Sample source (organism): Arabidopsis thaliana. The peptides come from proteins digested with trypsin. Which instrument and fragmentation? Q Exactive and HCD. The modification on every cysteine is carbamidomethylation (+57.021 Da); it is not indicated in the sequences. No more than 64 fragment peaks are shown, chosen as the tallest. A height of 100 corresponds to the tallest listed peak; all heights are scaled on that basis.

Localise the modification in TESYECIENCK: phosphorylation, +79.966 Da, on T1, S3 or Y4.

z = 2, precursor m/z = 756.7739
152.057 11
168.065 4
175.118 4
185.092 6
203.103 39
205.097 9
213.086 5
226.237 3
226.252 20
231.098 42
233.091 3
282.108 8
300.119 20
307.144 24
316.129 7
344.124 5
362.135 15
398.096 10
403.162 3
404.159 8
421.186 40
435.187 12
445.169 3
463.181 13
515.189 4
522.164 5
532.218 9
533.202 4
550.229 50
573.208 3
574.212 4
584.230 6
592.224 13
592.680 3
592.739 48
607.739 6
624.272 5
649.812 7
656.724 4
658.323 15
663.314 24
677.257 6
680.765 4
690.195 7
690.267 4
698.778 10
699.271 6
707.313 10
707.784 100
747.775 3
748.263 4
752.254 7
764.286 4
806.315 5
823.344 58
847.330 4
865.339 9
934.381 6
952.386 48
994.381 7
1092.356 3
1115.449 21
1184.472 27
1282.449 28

The modification lies on S3, hence TES(ph)YECIENCK. A modification at S3 accounts for b3 at 398.096 and y8 at 1115.449, whereas one at Y4 does not. Compatible with b2 at 231.098 and y9 at 1282.449: S3. Not compatible: T1.

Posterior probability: 99%
Labelled peaks:
ion	m/z
a2	203.103
b2-H2O	213.086
b2	231.098
b3-H3PO4	300.119
y2	307.144
b3	398.096
internal-ECI	403.162
y3-NH3	404.159
y3	421.186
b4-H3PO4	463.181
y4-H2O	532.218
y4-NH3	533.202
y4	550.229
b5-H3PO4	592.224
y9-H3PO4++	592.739
y5	663.314
b5	690.195
p-H3PO4++	707.784
p-NH3++	748.263
b6-H3PO4	752.254
y6-NH3	806.315
y6	823.344
b7-H3PO4	865.339
y7-H2O	934.381
y7	952.386
b8-H3PO4	994.381
b8	1092.356
y8	1115.449
y9-H3PO4	1184.472
y9	1282.449